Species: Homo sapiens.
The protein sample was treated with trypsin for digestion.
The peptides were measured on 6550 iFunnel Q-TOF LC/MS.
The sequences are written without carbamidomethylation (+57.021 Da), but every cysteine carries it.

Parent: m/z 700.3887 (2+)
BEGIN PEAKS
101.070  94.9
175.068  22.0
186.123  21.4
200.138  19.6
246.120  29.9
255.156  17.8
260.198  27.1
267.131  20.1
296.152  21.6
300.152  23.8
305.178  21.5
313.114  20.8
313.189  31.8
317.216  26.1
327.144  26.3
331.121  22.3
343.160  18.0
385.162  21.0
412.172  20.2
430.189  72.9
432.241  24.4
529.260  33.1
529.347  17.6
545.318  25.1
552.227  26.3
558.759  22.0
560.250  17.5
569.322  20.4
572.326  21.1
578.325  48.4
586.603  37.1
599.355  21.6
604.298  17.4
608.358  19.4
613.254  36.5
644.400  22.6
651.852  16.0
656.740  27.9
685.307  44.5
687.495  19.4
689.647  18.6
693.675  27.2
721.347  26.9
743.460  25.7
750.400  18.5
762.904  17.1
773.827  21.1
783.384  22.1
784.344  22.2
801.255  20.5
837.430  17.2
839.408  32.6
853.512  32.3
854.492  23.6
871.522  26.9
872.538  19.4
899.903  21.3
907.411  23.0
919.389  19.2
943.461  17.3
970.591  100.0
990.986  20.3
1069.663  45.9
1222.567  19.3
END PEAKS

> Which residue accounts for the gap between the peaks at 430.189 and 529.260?
For a gap of 99.071, the match is valine (V), with residue mass 99.068.

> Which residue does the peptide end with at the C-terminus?
Lysine, i.e. K.

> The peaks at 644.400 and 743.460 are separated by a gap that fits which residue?
The two peaks differ by 99.060; this matches valine (V), residue mass 99.068.

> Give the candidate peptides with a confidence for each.
- DSQVVQVVLDGLK	0.90

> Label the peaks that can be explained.
Q immonium 101.070, a2 175.068, y2 260.198, b3-H2O 313.114, y3 317.216, b3 331.121, b4 430.189, y4 432.241, b5 529.260, y5 545.318, y11++ 599.355, y6 644.400, y7 743.460, b8-H2O 837.430, y8-H2O 853.512, y8-NH3 854.492, y8 871.522, y9 970.591, y10 1069.663

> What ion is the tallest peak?
m/z: 970.591 | Ion: y9 | Description: the last 9 residues (VQVVLDGLK), charge 1+

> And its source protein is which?
Importin subunit alpha-4 (KPNA3, O00505), residues 424 to 436.

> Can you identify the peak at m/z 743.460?
What appears at m/z 743.460 is y7, namely the last 7 residues (VVLDGLK), charge 1+.

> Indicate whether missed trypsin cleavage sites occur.
Missed sites: 0.